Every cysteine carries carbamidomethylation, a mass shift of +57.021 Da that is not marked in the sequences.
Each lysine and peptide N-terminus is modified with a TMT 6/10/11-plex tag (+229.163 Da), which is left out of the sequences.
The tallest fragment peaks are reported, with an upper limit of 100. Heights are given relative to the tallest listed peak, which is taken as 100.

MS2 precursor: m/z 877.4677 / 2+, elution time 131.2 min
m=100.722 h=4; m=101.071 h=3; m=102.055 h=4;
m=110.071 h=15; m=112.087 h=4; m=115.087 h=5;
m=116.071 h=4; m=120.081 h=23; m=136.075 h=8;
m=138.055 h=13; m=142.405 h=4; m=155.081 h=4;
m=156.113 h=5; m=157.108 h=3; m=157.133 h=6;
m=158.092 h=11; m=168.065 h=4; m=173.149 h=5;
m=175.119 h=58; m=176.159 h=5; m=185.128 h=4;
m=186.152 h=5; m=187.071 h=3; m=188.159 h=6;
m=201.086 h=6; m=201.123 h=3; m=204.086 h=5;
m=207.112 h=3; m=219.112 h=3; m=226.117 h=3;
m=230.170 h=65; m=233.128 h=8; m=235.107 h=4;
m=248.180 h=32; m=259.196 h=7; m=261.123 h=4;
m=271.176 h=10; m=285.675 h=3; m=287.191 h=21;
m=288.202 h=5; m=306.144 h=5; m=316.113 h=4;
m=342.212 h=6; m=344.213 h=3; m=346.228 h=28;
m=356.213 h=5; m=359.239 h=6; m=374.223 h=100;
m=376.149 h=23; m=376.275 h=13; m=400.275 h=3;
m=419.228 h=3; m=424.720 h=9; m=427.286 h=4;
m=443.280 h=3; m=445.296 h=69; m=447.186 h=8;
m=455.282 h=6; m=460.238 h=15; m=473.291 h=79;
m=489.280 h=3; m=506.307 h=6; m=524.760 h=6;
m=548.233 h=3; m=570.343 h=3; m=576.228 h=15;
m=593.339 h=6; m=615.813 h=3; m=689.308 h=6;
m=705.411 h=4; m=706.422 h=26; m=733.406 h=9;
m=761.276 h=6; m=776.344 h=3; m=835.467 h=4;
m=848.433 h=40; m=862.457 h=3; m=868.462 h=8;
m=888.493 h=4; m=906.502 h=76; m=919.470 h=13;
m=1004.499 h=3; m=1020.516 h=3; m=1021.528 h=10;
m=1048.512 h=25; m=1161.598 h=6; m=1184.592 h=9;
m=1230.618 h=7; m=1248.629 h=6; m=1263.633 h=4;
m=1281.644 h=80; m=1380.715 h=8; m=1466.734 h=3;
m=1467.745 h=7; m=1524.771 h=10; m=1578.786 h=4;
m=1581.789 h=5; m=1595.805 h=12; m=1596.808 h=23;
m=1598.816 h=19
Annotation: [(175.119, "y1+"), (288.202, "y2+"), (359.239, "y3+"), (506.307, "y4+"), (593.339, "y5+"), (706.422, "y6+"), (835.467, "y7+"), (906.502, "y8+"), (1021.528, "y9+"), (1184.592, "y10+"), (1281.644, "y11+"), (1380.715, "y12+"), (1467.745, "y13+"), (287.191, "b1+"), (374.223, "b2+"), (473.291, "b3+"), (570.343, "b4+"), (733.406, "b5+"), (848.433, "b6+"), (919.470, "b7+"), (1048.512, "b8+"), (1161.598, "b9+"), (1248.629, "b10+"), (1466.734, "b12+"), (157.108, "y1-H2O+"), (158.092, "y1-NH3+"), (271.176, "y2-NH3+"), (342.212, "y3-NH3+"), (489.280, "y4-NH3+"), (888.493, "y8-H2O+"), (1004.499, "y9-NH3+"), (1263.633, "y11-H2O+"), (356.213, "b2-H2O+"), (455.282, "b3-H2O+"), (1230.618, "b10-H2O+"), (259.196, "a1+"), (346.228, "a2+"), (445.296, "a3+"), (705.411, "a5+"), (1020.516, "a8+"), (868.462, "prec-H2O++"), (157.133, "AL-CO internal"), (185.128, "AL internal"), (187.071, "DA internal"), (201.086, "AE internal"), (201.123, "LS internal"), (207.112, "SF-CO internal"), (219.112, "FA internal"), (233.128, "PY-CO internal"), (235.107, "SF internal"), (261.123, "PY internal"), (306.144, "SFA internal"), (316.113, "DAE internal"), (376.149, "PYD internal"), (419.228, "LSFA internal"), (447.186, "PYDA internal"), (576.228, "PYDAE internal"), (689.308, "PYDAEL internal"), (102.055, "imm(E)"), (112.087, "imm(R-NH3)"), (120.081, "imm(F)"), (136.075, "imm(Y)"), (230.170, "intact tag")]
Proposed sequence: GSVPYDAELSFALR, 0.99
Mods: only the fixed ones | Molecular formula: C77[13C]4H125N18[15N]O24 | Precursor mass error: -2.3 ppm | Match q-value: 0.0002 | Neutral mass: 1752.921 Da

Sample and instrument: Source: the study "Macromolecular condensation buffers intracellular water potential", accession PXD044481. The specimen is from Mus musculus. Peptides were produced with trypsin as the protease. Spectra were acquired by HCD fragmentation; the instrument was Q Exactive.